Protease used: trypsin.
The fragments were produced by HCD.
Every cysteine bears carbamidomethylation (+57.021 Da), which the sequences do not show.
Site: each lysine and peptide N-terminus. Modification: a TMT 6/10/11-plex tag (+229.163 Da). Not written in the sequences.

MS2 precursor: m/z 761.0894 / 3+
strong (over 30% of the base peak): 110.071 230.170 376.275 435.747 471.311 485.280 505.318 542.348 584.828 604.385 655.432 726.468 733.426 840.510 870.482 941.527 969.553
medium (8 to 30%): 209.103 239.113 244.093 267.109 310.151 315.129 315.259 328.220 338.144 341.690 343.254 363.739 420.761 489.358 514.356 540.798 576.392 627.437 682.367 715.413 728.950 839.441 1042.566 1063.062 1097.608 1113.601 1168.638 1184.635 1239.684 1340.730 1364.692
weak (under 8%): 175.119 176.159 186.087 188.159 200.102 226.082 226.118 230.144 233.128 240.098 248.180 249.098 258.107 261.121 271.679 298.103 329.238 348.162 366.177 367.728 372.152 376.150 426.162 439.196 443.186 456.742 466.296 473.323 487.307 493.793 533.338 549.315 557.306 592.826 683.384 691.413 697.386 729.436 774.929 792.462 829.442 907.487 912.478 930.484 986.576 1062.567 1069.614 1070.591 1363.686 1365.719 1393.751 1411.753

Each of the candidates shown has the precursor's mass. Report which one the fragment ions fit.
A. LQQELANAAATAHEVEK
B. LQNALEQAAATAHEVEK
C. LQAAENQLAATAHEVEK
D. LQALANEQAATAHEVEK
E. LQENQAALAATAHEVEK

Candidate D: LQALANEQAATAHEVEK. Matching the b and y ions to the spectrum gives 21 for A, 21 for B, 22 for C, 25 for D and 21 for E.

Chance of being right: 0.99
Fragment matches: 110.071 [Imm-H], 186.087 [int AN], 200.102 [int QA], 209.103 [int AH], 226.082 [int NE-H2O], 230.170 [tag ion], 239.113 [int HE-CO], 240.098 [int EQ-H2O], 244.093 [int NE], 249.098 [int HE-H2O], 258.107 [int EQ], 267.109 [int HE], 310.151 [int TAH], 315.129 [int ANE], 315.259 [a1], 338.144 [int AHE], 343.254 [b1], 348.162 [int HEV-H2O], 366.177 [int HEV], 372.152 [int NEQ], 376.275 [y1], 435.747 [y5(2+)], 439.196 [int TAHE], 443.186 [int ANEQ], 471.311 [b2], 487.307 [y2-H2O], 505.318 [y2], 514.356 [a3], 542.348 [b3], 557.306 [y8(2+)], 592.826 [y9(2+)], 604.385 [y3], 627.437 [a4], 655.432 [b4], 715.413 [y4-H2O], 726.468 [b5], 733.426 [y4], 839.441 [b14(2+)], 840.510 [b6], 870.482 [y5], 941.527 [y6], 969.553 [b7], 1042.566 [y7], 1069.614 [a8], 1097.608 [b8], 1113.601 [y8], 1168.638 [b9], 1184.635 [y9], 1239.684 [b10], 1340.730 [b11], 1393.751 [b12-H2O], 1411.753 [b12]